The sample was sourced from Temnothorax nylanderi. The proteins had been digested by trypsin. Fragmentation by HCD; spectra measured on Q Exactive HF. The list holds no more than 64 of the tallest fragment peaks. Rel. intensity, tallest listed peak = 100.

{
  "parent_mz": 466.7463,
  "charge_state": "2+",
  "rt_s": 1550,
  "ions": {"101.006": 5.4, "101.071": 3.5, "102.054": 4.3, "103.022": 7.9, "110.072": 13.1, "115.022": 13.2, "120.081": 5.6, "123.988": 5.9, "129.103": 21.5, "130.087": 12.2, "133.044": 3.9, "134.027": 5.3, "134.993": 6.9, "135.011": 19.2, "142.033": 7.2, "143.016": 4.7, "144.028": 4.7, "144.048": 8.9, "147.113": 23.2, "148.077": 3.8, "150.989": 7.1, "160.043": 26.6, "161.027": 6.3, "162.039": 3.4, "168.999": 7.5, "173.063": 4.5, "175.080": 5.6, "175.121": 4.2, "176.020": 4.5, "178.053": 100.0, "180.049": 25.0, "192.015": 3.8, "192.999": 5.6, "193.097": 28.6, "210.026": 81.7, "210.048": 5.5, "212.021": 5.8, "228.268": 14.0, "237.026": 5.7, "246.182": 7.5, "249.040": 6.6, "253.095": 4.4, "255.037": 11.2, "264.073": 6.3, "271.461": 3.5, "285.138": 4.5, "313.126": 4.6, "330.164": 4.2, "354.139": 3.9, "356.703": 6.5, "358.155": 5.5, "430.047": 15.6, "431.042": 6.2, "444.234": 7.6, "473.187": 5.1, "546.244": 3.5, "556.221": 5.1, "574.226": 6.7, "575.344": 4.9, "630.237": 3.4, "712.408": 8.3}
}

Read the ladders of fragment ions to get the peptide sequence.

A precursor at m/z 466.7463 with charge 2+ means a neutral mass of 931.478 Da.

In the y series, reading runs from the C-terminus and begins at water plus a proton (19.018):
y1 147.113: +128.095 = K
y2 246.182: +99.069 = V
y? 575.344: +329.162 = a gap, not read here
y? 712.408: +137.064 = H
From the final y ion to the whole peptide (MH+): 220.08 = Y with the terminal +57.02

b ions in order from the N-terminus, measured from a proton (1.007):
b? 358.155: +357.148 = a gap, not read here
b? 473.187: +115.032 = D
b? 574.226: +101.039 = T
Spacing between the final b ion and MH+ minus water: 340.25 = a gap, not read here

Across the two ladders, b 574.226 to the complement of y 246.182: 113.08 = L/I

[Carbamidomethyl]-YHDTIVK, calculated mass 931.476 Da, is the peptide that was matched. The ladders do not distinguish L from I.

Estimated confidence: 90%
Peaks accounted for: 110.072 is imm H, 129.103 is y1-H2O, 130.087 is y1-NH3, 147.113 is y1, 193.097 is a1, 246.182 is y2, 330.164 is a2, 356.703 is y6²⁺, 358.155 is b2, 473.187 is b3, 556.221 is b4-H2O, 574.226 is b4, 575.344 is y5, 712.408 is y6